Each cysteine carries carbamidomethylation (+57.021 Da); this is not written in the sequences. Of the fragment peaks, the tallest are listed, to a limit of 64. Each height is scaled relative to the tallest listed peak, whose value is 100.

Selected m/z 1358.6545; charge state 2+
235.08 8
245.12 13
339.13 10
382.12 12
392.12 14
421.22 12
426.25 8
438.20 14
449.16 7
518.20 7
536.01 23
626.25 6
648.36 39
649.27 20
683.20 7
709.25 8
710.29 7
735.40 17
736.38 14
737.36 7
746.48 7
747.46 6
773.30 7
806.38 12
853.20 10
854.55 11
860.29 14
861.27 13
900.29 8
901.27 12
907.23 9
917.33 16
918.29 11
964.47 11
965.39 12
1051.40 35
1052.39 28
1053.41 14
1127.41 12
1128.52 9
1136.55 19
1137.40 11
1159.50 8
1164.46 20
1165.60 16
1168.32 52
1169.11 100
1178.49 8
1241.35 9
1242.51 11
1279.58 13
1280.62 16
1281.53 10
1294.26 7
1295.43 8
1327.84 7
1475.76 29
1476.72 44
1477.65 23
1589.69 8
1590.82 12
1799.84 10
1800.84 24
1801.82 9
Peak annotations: 438.20 is y3 | 648.36 is y5 | 735.40 is y6 | 806.38 is y7 | 964.47 is y9 | 1051.40 is y10 | 1164.46 is y11 | 1279.58 is y12 | 1475.76 is y14 | 1589.69 is y15 | 1799.84 is y17 | 1168.32 is y22++ | 235.08 is b2 | 382.12 is b3 | 626.25 is b5 | 773.30 is b6 | 917.33 is b8 | 1127.41 is b10 | 421.22 is y3-NH3 | 649.27 is y5 isotope | 918.29 is b8 isotope | 1052.39 is y10 isotope | 1128.52 is b10 isotope | 1165.60 is y11 isotope
Top candidate: AYM(ox)PM(ox)FGSPLNPVDISGTASPIQYK
Confidence in the match: firm
Formula: C122H186N28O38S2
Calculated mass: 2715.2924 Da
Explained intensity: 42%
Bonds covered: 15 of 24
From protein: CoA binding domain protein (HMPREF0389_00226, D6GRM0)
Taxon: Filifactor alocis
Precursor neutral mass: 2715.294 Da
Order taken from the database: A1-Y2, P4-M5, G7-S8, P9-L10, P12-V13, G17-T18, P21-I22, Q23-K25

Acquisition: Biological source: Filifactor alocis. The sample: material: cells; medium: fastidious anaerobe agar; time: 3 days; extract: tryptic digest (PreOmics iST). The peptides result from digestion with trypsin. How were the spectra acquired? On Orbitrap Fusion, using HCD. Low-resolution MS/MS; allow 0.5 m/z on fragment masses.